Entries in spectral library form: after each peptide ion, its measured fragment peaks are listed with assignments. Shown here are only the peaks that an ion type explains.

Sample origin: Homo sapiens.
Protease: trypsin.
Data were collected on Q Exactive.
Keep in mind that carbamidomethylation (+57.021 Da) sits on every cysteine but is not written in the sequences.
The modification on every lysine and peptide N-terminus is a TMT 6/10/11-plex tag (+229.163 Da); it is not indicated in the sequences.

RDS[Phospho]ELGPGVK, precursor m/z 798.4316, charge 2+
230.170 (97%) intact tag
376.275 (39%) y1
386.271 (19%) b1
475.342 (7%) y2
484.271 (9%) b2-NH3
501.297 (20%) b2
532.365 (5%) y3
570.319 (20%) b3-H3PO4
629.417 (29%) y4
686.438 (33%) y5
699.360 (16%) b4-H3PO4
749.441 (100%) p-H3PO4²⁺
812.448 (5%) b5-H3PO4
869.468 (7%) b6-H3PO4
910.556 (4%) y7-H2O
928.563 (7%) y7
997.582 (11%) y8-H3PO4
1112.616 (10%) y9-H3PO4
1122.609 (5%) b9-H3PO4
Estimated confidence: 0.99

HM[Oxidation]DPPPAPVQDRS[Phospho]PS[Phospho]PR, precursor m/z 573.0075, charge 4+
110.071 (27%) imm H
112.087 (14%) imm R-NH3
158.092 (7%) y1-NH3
175.119 (48%) y1
184.118 (20%) b1²⁺
230.170 (100%) intact tag
255.145 (10%) y2-NH3
257.635 (14%) b2²⁺
266.149 (10%) internal PPA
272.171 (68%) y2
306.143 (5%) b3-H2O²⁺
315.149 (75%) b3²⁺
325.187 (4%) internal PVQ
339.234 (25%) a1
341.193 (5%) y3-H3PO4
363.675 (16%) b4²⁺
367.229 (72%) b1
438.245 (41%) y4-H3PO4
440.214 (6%) internal PVQD
450.266 (9%) b2-CH4SO
514.262 (6%) b2
565.292 (63%) b3-CH4SO
629.291 (50%) b3
662.350 (4%) b4-CH4SO
684.818 (5%) y12-H3PO4²⁺
726.344 (10%) b4
Estimated confidence: 0.99